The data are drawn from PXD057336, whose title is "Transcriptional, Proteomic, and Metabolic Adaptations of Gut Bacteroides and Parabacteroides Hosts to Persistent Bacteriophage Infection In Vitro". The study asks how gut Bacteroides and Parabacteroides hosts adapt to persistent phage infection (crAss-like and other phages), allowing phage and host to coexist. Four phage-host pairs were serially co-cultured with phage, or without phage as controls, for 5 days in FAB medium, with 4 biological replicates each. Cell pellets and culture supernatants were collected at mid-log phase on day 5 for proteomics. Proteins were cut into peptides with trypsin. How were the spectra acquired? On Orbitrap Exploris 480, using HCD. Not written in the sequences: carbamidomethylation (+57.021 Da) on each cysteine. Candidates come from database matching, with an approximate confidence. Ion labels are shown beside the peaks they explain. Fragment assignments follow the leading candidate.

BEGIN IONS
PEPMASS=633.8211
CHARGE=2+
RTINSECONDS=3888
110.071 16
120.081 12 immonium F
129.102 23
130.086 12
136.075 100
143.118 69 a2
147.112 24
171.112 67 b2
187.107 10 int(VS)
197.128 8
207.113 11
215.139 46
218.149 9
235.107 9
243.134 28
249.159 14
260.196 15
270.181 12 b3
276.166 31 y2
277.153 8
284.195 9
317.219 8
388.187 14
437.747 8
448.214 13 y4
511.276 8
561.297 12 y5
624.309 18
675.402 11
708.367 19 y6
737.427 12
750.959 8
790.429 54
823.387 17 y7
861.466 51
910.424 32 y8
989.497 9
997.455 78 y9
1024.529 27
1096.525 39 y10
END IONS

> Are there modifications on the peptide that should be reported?
No, nothing to report.

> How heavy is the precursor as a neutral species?
It is 1265.628 Da, since (m/z − 1.00728) × 2 gives that value.

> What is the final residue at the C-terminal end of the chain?
Arginine [R].

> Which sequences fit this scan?
AVVSSDFLGDTR (0.99)

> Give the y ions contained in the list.
y2, y4, y5, y6, y7, y8, y9 and y10.

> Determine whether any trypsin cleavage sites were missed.
Zero.

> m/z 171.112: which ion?
m/z 171.112 = b2; the first 2 residues (AV), charge 1+.

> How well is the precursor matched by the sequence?
From the calculated m/z, 633.8199, an error of +1.9 ppm follows.